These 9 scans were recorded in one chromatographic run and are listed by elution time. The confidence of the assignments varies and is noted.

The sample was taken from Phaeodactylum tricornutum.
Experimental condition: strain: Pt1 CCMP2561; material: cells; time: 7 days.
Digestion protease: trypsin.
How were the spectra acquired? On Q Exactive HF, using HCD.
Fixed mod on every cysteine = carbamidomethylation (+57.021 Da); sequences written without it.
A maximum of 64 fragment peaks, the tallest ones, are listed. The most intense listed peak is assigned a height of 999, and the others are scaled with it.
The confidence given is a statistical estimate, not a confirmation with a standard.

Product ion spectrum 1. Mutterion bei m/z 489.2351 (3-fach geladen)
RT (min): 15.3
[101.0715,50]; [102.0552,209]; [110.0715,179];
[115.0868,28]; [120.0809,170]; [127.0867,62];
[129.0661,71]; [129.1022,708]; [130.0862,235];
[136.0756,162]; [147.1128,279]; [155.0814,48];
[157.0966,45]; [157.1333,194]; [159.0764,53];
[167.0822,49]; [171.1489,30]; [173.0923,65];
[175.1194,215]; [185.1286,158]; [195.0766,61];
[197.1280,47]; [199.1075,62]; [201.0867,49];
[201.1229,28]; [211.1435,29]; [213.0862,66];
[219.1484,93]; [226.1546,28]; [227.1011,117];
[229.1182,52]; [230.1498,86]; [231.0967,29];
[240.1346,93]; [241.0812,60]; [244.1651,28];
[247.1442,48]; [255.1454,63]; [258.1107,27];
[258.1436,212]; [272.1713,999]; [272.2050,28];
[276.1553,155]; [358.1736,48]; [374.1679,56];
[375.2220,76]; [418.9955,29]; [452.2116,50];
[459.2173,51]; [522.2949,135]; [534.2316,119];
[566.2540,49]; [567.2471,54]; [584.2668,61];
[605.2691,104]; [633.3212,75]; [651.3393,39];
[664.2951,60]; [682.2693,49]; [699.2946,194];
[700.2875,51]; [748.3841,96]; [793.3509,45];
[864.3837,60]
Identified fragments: y1 147.1128, y2 276.1553, y3 375.2220, y4 522.2949, y5 651.3393, y6 748.3841, y1-H2O 129.1022, y1-NH3 130.0862, y2-H2O 258.1436, y5-H2O 633.3212, b2-H2O 241.0812, b5-H2O 584.2668, b6-H2O 699.2946, b6-NH3 700.2875, a1 102.0552, a2 231.0967, int(KND) 358.1736, int(PEF) 374.1679, int(TKND) 459.2173, Imm-F 120.0809
Peptide: EETKNDPEFVEK as its M+1 isotope (prob. 0.99)
Precursor neutral mass: 1464.683 Da (M+1 peak)

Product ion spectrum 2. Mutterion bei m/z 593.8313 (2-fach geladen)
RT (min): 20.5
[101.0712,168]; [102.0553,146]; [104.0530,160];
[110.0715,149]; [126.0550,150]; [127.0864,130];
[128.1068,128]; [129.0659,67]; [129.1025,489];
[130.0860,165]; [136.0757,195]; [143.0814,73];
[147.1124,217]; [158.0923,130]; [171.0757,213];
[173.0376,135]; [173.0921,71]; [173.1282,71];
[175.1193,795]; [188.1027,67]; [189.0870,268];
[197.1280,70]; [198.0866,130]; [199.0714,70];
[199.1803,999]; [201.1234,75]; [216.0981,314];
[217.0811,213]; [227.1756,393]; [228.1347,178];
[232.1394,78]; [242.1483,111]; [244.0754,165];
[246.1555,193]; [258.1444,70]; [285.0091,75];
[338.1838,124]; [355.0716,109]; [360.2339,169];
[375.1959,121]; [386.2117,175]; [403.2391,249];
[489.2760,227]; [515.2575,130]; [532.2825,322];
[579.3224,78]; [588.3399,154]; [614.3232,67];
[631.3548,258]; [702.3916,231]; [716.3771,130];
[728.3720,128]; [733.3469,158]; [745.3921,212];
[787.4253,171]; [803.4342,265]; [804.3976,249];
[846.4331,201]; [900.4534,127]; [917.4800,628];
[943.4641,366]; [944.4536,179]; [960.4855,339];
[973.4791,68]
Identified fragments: y1 175.1193, y3 403.2391, y4 532.2825, y5 631.3548, y6 745.3921, y7 846.4331, y8 960.4855, b2 227.1756, y1-NH3 158.0923, y3-NH3 386.2117, y4-NH3 515.2575, y5-NH3 614.3232, y6-NH3 728.3720, y8-NH3 943.4641, a2 199.1803, Imm-E 102.0553
Peptide: ILNTNVEGK(+43.01)R (prob. 0.85); anything else (prob. 0.15)
Mass error: +1.2 ppm
Precursor neutral mass: 1185.648 Da

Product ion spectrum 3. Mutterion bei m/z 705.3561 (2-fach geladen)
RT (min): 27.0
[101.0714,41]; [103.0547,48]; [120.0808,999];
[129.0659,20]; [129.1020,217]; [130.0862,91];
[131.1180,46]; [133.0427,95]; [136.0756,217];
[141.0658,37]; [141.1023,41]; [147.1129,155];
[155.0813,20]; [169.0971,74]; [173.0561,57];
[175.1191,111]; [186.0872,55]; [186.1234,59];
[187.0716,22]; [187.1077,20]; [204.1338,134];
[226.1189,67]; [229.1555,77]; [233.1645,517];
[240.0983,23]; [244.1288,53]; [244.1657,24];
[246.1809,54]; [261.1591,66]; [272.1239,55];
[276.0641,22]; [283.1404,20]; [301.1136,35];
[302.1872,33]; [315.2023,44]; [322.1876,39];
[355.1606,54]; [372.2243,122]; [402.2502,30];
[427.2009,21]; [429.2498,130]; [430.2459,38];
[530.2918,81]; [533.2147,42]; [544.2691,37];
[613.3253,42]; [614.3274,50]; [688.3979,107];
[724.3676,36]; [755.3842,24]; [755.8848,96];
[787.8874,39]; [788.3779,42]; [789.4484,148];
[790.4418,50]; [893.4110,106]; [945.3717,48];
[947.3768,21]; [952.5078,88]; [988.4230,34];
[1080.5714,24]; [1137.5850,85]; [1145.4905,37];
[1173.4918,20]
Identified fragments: y1 147.1129, y2 246.1809, y7 688.3979, y8 789.4484, y9 952.5078, y11 1080.5714, y12 1137.5850, b2 173.0561, b3 272.1239, y1-H2O 129.1020, y1-NH3 130.0862, y2-NH3 229.1555, a3 244.1288, int(GGA) 186.0872, Imm-Q 101.0714, Imm-Y 136.0756
Peptide: DGVGGAYTGGTQVVK as its M+1 isotope (prob. 0.99)
Precursor neutral mass: 1408.698 Da (M+1 peak)

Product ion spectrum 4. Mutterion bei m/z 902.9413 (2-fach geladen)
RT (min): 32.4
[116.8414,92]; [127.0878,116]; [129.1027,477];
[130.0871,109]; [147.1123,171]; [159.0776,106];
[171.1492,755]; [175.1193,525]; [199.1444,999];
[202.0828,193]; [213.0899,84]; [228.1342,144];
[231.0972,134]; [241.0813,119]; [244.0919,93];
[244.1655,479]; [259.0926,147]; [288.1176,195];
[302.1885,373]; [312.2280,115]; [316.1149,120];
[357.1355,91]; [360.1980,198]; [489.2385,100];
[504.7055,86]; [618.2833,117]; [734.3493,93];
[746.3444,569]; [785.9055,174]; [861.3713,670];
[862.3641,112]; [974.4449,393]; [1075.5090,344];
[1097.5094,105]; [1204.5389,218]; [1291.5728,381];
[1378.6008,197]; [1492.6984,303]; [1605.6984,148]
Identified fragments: y1 175.1193, y3 360.1980, y4 489.2385, y5 618.2833, y6 746.3444, y7 861.3713, y8 974.4449, y9 1075.5090, y10 1204.5389, y11 1291.5728, y12 1378.6008, b2 199.1444, b3 312.2280, a2 171.1492, int(NS) 202.0828, int(LN) 228.1342, int(ET) 231.0972, int(EE-H2O) 241.0813, int(DQ) 244.0919, int(EE) 259.0926
Peptide: VVLNSSETLDQEENAR as its M+1 isotope (prob. 0.99)
Precursor neutral mass: 1803.868 Da (M+1 peak)

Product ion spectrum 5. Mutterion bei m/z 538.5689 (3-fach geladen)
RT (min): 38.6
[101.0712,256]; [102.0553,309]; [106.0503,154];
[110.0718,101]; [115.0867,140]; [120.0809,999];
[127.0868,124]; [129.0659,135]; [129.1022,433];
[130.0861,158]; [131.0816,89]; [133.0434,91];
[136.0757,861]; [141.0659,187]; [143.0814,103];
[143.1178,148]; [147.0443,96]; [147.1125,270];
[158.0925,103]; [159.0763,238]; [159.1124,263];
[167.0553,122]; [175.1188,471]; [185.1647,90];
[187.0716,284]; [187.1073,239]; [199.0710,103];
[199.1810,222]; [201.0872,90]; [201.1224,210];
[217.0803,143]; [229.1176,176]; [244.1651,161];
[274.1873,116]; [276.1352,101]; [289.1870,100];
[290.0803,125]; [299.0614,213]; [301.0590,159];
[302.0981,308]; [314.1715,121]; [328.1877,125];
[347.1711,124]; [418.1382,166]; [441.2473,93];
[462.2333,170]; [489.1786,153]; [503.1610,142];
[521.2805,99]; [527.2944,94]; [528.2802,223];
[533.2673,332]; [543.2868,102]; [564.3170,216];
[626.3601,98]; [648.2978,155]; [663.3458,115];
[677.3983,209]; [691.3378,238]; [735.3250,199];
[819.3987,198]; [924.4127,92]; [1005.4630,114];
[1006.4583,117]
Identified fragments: y1 175.1188, y4 462.2333, y5 533.2673, y6 648.2978, y7 735.3250, b2 290.0803, b3 418.1382, b4 489.1786, y1-NH3 158.0925, a1 133.0434, int(QAF) 347.1711, Imm-Q 101.0712, Imm-E 102.0553, Imm-F 120.0809
Peptide: CEQAFELSDASAER as its M+1 isotope (prob. 0.99)
Precursor neutral mass: 1612.685 Da (M+1 peak)

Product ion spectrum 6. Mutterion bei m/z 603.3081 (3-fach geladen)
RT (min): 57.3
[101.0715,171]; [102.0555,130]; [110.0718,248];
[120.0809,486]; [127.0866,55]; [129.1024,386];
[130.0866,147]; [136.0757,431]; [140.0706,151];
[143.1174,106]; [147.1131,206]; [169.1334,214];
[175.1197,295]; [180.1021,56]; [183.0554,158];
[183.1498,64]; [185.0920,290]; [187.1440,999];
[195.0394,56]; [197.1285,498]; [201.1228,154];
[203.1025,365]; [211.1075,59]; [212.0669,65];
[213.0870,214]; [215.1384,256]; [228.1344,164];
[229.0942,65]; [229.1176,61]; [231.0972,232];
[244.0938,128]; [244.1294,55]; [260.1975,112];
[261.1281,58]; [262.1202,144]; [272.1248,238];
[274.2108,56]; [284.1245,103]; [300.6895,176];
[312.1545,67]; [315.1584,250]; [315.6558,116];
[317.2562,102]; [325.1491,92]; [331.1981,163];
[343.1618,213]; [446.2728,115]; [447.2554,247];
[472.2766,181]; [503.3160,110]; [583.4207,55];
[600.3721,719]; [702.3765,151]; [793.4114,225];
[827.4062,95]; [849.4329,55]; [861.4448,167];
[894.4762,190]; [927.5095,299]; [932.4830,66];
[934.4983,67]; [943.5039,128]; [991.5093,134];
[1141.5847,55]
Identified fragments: y1 175.1197, y4 446.2728, y7 827.4062, b2 229.0942, b2-NH3 212.0669, Imm-E 102.0555, Imm-H 110.0718
Peptide: NNNPINTLVEHDGTLR as its M+1 isotope (prob. 0.45); anything else (prob. 0.55)
Precursor neutral mass: 1806.902 Da (M+1 peak)

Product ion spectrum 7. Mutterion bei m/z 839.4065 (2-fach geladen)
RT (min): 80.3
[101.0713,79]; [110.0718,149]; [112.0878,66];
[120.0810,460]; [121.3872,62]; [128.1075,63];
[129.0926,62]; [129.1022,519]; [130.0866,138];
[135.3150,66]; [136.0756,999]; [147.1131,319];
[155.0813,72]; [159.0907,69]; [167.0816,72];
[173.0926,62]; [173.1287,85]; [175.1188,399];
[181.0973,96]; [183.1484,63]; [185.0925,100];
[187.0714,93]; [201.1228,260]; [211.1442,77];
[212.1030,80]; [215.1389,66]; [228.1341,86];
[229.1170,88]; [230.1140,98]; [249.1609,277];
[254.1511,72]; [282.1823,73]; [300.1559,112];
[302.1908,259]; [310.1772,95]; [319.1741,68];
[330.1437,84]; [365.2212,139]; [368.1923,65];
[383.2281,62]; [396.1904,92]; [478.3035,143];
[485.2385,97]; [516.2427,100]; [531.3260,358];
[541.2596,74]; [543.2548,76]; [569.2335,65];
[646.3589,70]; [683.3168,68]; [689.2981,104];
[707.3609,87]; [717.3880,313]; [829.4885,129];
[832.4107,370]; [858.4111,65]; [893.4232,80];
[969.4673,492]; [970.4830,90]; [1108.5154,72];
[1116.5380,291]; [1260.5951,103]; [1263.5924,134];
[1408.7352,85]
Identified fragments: y1 175.1188, y3 319.1741, y5 531.3260, y6 646.3589, y7 717.3880, y8 832.4107, y9 969.4673, y9 2+ 485.2385, y10 1116.5380, y11 1263.5924, b2 187.0714, b3 300.1559, b9 2+ 516.2427, b4-H2O 396.1904, b5-H2O 543.2548, Imm-H 110.0718, Imm-R-NH3 112.0878, Imm-F 120.0810
Peptide: EGINFFHDADVLSGR as its M+1 isotope (prob. 0.99)
Precursor neutral mass: 1676.798 Da (M+1 peak)

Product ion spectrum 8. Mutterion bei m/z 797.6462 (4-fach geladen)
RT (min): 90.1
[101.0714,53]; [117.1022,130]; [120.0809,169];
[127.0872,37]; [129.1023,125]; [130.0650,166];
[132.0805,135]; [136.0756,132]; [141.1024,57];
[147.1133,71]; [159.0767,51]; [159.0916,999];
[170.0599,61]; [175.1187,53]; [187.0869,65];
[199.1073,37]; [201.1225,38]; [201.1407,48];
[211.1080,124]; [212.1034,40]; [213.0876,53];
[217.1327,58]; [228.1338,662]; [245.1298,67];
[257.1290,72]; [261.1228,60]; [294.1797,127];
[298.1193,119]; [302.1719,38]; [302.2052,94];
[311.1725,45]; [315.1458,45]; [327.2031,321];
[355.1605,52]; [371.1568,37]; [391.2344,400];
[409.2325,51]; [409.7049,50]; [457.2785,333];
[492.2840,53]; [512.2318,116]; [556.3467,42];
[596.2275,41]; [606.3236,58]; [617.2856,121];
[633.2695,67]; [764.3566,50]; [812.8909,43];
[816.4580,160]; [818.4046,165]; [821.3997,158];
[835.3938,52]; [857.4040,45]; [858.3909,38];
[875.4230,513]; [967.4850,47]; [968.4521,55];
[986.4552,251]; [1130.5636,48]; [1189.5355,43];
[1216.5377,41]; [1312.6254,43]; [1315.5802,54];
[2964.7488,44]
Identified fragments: y1 147.1133, y2 294.1797, y3 391.2344, y4 492.2840, y5 606.3236, y7 818.4046, y7 2+ 409.7049, y8 875.4230, b2 228.1338, b3 327.2031, b10 1130.5636, b15 2+ 821.3997, y1-H2O 129.1023, y8-H2O 857.4040, y8-NH3 858.3909, y9-NH3 986.4552, b2-NH3 211.1080, b15-NH3 2+ 812.8909, int(TP) 199.1073, int(PD) 213.0876, int(PF-CO) 217.1327, int(PF) 245.1298, int(WQ) 315.1458, int(PLDAD) 512.2318, Imm-Q 101.0714, Imm-F 120.0809, Imm-W 159.0916
Peptide: VQVVM(+15.99)NTEGRPLDADIELWQGPDNTPFK as its M+2 isotope (prob. 0.90)
Precursor neutral mass: 3186.556 Da (M+2 peak)

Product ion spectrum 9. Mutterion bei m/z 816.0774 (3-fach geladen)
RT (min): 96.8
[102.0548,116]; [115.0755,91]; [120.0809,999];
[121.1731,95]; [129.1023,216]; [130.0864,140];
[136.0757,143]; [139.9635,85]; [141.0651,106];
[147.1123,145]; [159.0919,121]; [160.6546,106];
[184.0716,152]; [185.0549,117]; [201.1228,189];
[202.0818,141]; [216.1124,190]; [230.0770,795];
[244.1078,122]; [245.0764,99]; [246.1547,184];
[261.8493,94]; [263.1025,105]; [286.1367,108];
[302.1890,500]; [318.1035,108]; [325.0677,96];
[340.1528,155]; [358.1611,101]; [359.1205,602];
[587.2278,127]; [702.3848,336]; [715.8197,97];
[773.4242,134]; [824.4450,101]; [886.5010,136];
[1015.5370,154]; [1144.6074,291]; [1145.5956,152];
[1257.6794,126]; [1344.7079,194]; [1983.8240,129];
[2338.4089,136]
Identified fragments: y1 147.1123, y7 702.3848, y8 773.4242, y9 886.5010, y10 1015.5370, y11 1144.6074, y12 1257.6794, y13 1344.7079, b2 230.0770, b3 359.1205, b5 587.2278, y1-H2O 129.1023, y1-NH3 130.0864, a2 202.0818, int(DLG) 286.1367, int(DEL) 358.1611, Imm-E 102.0548
Peptide: NDELDLGTTAASLEELASASGRPK as its M+1 isotope (prob. 0.90)
Precursor neutral mass: 2445.210 Da (M+1 peak)